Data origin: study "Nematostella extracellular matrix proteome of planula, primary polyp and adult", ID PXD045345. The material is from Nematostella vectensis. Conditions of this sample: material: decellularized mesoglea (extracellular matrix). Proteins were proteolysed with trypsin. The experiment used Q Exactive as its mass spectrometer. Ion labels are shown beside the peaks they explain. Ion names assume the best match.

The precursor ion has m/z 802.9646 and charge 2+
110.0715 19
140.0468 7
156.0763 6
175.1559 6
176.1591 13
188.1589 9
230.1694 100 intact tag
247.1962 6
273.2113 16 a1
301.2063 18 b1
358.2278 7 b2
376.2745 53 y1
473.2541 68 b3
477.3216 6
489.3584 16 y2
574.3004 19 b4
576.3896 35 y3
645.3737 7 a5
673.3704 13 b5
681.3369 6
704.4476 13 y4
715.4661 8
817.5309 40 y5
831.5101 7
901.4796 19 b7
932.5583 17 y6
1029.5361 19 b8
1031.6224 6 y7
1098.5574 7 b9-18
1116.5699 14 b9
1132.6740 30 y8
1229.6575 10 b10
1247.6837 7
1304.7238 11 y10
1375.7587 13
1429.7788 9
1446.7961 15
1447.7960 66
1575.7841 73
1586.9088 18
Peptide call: [TMT6plex]-AGDTVDLQSLK[TMT6plex]
Certainty: high, 99%
Chemical formula: C64[13C]8H123N15[15N]2O23; Theoretical neutral mass: 1603.9187 Da; Mass error: -2.5 ppm; Cleavages seen: 10 of 10; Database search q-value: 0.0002; Neutral mass: 1603.915 Da